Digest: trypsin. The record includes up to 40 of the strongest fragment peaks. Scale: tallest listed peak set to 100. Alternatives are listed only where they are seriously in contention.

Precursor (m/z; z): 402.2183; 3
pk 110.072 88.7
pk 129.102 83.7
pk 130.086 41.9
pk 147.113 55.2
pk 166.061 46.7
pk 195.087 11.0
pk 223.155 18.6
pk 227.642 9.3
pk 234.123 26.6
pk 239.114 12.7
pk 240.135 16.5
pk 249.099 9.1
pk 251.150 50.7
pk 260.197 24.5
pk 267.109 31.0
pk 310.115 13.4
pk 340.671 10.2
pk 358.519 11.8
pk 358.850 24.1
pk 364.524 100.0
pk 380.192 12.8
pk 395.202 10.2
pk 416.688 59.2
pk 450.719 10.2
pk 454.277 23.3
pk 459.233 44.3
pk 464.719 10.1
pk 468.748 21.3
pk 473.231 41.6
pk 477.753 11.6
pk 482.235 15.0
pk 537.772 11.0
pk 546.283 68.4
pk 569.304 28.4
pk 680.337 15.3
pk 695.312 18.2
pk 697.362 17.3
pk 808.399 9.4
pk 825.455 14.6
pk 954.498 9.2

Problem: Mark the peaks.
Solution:
147.11	y_1
260.20	y_2
454.28	y_4
227.64	y_4++
569.30	y_5
697.36	y_6
825.46	y_7
954.50	y_8
477.75	y_8++
546.28	y_9++
364.52	y_9+++
251.15	b_2
380.19	b_3
808.40	b_7
473.23	b_8++
129.10	y_1-H2O
130.09	y_1-NH3
680.34	y_6-NH3
340.67	y_6-NH3++
468.75	y_8-H2O++
537.77	y_9-NH3++
464.72	b_8-NH3++
223.16	a_2
195.09	GH internal
239.11	HE-CO internal
249.10	HE-H2O internal
267.11	HE internal
310.12	DGH internal
395.20	HEK internal
110.07	Imm-H

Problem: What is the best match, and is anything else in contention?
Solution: IHEKQDGHIK
Confidence in the match: confident
Not ruled out: none close